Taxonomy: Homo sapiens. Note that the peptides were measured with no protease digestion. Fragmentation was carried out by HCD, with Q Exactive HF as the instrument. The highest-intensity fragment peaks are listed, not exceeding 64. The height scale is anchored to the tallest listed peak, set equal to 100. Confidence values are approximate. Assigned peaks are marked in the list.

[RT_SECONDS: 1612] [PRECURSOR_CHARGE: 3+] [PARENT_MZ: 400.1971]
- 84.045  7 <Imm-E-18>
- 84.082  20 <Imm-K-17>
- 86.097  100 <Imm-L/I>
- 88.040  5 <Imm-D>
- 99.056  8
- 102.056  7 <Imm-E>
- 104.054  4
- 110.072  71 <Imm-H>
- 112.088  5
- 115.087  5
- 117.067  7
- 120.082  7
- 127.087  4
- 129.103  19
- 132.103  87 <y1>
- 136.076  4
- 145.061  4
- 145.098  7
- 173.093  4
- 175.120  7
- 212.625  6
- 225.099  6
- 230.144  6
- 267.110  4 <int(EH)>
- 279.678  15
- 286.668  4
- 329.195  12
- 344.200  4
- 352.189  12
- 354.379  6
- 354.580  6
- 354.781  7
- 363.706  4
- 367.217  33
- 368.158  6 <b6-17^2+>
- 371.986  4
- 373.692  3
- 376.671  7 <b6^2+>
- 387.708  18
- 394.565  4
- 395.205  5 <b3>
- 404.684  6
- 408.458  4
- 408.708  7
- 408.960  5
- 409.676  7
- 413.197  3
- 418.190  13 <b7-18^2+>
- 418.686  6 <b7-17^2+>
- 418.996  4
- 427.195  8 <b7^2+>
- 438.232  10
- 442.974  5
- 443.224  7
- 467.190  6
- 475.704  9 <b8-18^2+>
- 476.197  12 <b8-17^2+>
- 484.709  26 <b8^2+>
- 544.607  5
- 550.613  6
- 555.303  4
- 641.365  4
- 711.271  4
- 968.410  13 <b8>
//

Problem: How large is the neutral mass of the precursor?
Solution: Applying (m/z − 1.00728) × 3 yields 1197.569 Da.

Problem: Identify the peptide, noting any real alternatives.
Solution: KEHENNTDVL 99%